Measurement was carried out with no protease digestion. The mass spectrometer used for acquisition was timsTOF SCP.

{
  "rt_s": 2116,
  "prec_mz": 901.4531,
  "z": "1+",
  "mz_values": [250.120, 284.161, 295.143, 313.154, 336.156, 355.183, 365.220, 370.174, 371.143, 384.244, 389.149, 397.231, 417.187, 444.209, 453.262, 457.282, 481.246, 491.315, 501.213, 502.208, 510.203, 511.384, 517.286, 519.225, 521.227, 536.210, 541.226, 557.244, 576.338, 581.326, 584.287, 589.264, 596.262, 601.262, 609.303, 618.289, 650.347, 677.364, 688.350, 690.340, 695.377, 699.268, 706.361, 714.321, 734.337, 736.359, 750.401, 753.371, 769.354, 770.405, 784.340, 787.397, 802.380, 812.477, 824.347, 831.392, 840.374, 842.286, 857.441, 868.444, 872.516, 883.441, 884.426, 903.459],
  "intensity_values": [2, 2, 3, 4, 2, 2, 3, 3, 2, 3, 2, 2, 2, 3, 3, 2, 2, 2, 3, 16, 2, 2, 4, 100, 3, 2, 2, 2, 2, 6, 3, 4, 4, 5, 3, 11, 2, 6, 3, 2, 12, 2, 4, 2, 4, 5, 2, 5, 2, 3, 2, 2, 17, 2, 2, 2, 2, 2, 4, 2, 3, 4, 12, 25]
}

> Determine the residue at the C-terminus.
M, methionine.

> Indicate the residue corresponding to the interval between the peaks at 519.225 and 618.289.
The observed gap, 99.064, agrees with the residue mass of valine (V), 99.068.

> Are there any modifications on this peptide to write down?
No, there is none to report.

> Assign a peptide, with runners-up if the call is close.
1) VPSVPTNGM: high, 99%

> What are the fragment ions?
519.23 y5
618.29 y6
802.38 y8
284.16 b3
581.33 b6
695.38 b7
501.21 y5-H2O
502.21 y5-NH3
601.26 y6-NH3
365.22 b4-H2O
677.36 b7-H2O
883.44 parent-H2O
884.43 parent-NH3
295.14 internal-PTN-H2O
313.15 internal-PTN
370.17 internal-PTNG

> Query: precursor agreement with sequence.
m/z (calc) = 901.4448; error = +9.2 ppm.

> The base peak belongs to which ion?
The identity of the m/z 519.225 peak is y5: the last 5 residues (PTNGM), charge 1+.

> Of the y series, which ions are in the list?
y5, y6 and y8.

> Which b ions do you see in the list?
b3, b6 and b7.